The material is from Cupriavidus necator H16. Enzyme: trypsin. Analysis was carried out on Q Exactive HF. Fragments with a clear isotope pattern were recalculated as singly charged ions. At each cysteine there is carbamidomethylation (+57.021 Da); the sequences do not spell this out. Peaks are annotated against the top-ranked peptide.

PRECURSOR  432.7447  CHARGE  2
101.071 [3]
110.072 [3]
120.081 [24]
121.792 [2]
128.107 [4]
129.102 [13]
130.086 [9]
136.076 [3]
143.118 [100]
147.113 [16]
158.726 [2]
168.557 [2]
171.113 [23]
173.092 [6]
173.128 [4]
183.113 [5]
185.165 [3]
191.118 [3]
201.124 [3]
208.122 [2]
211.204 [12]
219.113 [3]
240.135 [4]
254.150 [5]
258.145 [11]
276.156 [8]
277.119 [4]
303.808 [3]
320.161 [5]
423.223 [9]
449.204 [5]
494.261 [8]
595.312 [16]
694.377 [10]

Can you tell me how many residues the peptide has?
Length: 8 residues.

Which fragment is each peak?
147.113 is y(1) | 276.156 is y(2) | 423.223 is y(3) | 494.261 is y(4) | 595.312 is y(5) | 694.377 is y(6) | 171.113 is b(2) | 129.102 is y(1)-H2O | 130.086 is y(1)-NH3 | 258.145 is y(2)-H2O | 143.118 is a(2) | 173.092 is internal-TA | 173.128 is internal-VT-CO | 183.113 is internal-VT-H2O | 191.118 is internal-AF-CO | 201.124 is internal-VT | 219.113 is internal-AF | 277.119 is internal-FQ[Deamidated] | 320.161 is internal-TAF | 449.204 is internal-TAFQ[Deamidated] | 120.081 is Imm-F

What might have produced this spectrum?
* GLVTAFQ[Deamidated]K, probability 0.99

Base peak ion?
The peak at m/z 143.118 belongs to a(2), i.e. the first 2 residues (GL), charge 1+, minus CO.

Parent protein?
Zn-dependent protease with chaperone function (htpX1, Q0K9K3), residues 230 to 237 (not unique: other genes encoding it, 1).

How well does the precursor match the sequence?
Referenced to the computed m/z of 432.7449, the error is -0.5 ppm.

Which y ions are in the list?
y1, y2, y3, y4, y5 and y6.